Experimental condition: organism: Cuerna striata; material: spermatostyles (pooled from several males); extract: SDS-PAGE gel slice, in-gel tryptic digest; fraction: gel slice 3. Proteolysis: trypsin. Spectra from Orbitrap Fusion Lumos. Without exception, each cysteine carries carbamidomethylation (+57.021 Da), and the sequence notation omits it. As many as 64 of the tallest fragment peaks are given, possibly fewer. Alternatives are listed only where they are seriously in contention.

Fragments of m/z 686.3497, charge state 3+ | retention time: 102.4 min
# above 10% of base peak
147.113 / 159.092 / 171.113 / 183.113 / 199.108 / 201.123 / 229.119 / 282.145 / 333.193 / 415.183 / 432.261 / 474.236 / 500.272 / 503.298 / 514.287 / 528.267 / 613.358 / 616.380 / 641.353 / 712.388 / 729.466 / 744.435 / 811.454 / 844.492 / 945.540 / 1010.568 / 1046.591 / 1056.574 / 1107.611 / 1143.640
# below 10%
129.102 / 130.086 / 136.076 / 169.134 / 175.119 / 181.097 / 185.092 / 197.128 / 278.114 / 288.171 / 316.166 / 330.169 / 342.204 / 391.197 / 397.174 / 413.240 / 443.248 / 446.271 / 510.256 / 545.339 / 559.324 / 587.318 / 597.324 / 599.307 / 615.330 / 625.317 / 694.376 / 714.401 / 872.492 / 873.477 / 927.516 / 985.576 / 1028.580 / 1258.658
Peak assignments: 175.119 y1+, 446.271 y4+, 545.339 y5+, 616.380 y6+, 744.435 y7+, 872.492 y8+, 985.576 y9+
Candidate sequences:
* GGEGIDDMPSILQQAVVATR, 0.90
Modifications: none; Molecular formula: C86H145N25O31S; Calculated monoisotopic mass: 2056.0259 Da; Intensity explained: 9%; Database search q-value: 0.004; Observed mass: 2056.027 Da; Residues whose order the peaks leave open: G1-I11, V17-T19
Probably mixed in: LDPTTDILAVWK, 2+, precursor 686.38. Ions: 147.113 y1+, 229.119 b2+, 333.193 y2+, 432.261 y3+, 503.298 y4+, 528.267 b5+, 729.466 y6+, 844.492 y7+, 945.540 y8+, 1046.591 y9+, 1143.640 y10+, 1258.658 y11+